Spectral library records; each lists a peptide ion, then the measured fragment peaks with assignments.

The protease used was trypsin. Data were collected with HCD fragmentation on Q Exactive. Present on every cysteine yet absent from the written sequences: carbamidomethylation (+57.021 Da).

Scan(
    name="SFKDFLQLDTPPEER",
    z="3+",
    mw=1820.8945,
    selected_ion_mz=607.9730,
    masses=[129.102, 130.065, 130.086, 136.076, 143.118, 147.113, 155.118, 157.134, 159.091, 169.097, 171.113, 173.128, 175.119, 183.113, 183.149, 187.108, 197.128, 199.108, 200.139, 201.123, 207.113, 211.144, 215.102, 215.139, 217.082, 219.149, 225.123, 226.118, 228.134, 229.118, 235.108, 242.149, 244.128, 251.150, 260.197, 263.102, 272.175, 304.161, 312.155, 314.158, 322.187, 330.165, 355.696, 376.183, 478.229, 509.270, 530.257, 546.306, 625.299, 627.309, 684.332, 716.412, 728.356, 738.382, 741.408, 798.919, 825.370, 843.380, 865.524, 866.440, 915.489, 956.468, 973.510, 1017.536],
    heights=[61, 13, 17, 49, 15, 27, 15, 11, 30, 11, 20, 27, 49, 21, 15, 11, 20, 10, 60, 21, 52, 10, 11, 28, 18, 22, 18, 15, 23, 19, 17, 17, 10, 12, 13, 14, 11, 37, 13, 53, 12, 14, 18, 10, 16, 10, 57, 21, 21, 100, 15, 26, 48, 23, 12, 11, 14, 31, 11, 15, 15, 19, 15, 40],
    assignment=["", "", "", "", "", "", "", "", "", "", "", "", "y1", "", "", "", "", "", "", "", "a2", "", "", "", "", "", "", "", "", "", "b2", "", "", "", "", "", "", "y2", "int. LDT-H2O", "y5²⁺", "", "int. LDT", "", "", "b4", "", "y4", "", "b5", "y5", "", "", "y6", "b6", "", "", "y7-H2O", "y7", "", "b7", "", "y8", "", ""]
)
Estimated confidence: almost certain, 99%

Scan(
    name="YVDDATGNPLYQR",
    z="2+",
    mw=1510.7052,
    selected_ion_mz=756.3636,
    masses=[113.071, 119.049, 129.102, 130.086, 132.077, 136.076, 147.113, 158.092, 161.074, 173.092, 175.119, 183.149, 187.071, 189.069, 190.122, 209.055, 211.144, 212.103, 215.103, 226.082, 231.061, 233.092, 235.144, 243.108, 261.159, 263.139, 283.103, 286.151, 289.154, 292.128, 300.129, 302.098, 303.177, 330.129, 341.145, 376.182, 378.165, 385.135, 401.165, 403.144, 449.214, 464.250, 465.161, 466.240, 493.192, 539.245, 579.325, 653.292, 659.349, 661.344, 676.377, 732.382, 790.419, 831.450, 847.441, 853.403, 948.488, 1005.499, 1019.526, 1113.487, 1134.552, 1165.525, 1231.567, 1249.580],
    heights=[3, 4, 5, 2, 6, 100, 2, 2, 2, 2, 15, 2, 2, 2, 4, 2, 2, 2, 2, 4, 6, 2, 81, 5, 3, 18, 2, 3, 2, 2, 2, 9, 9, 6, 2, 2, 5, 5, 2, 2, 2, 2, 3, 13, 3, 2, 2, 2, 4, 4, 33, 7, 7, 3, 26, 2, 24, 2, 15, 2, 9, 2, 3, 26],
    assignment=["", "", "", "", "", "immonium Y", "", "y1-NH3", "", "int. AT", "y1", "int. PL-CO", "int. DA", "", "", "", "int. PL", "int. NP", "int. VD", "", "int. DD", "", "a2", "", "", "b2", "", "y2-NH3", "", "int. YQ", "", "int. DDA", "y2", "int. VDD", "", "", "b3", "", "int. VDDA", "int. DDAT", "y3-NH3", "", "", "y3", "b4", "", "y4", "", "y5-NH3", "", "y5", "", "y6", "", "y7", "", "y8", "", "y9", "", "y10", "", "y11-H2O", "y11"]
)
Estimated confidence: almost certain, 99%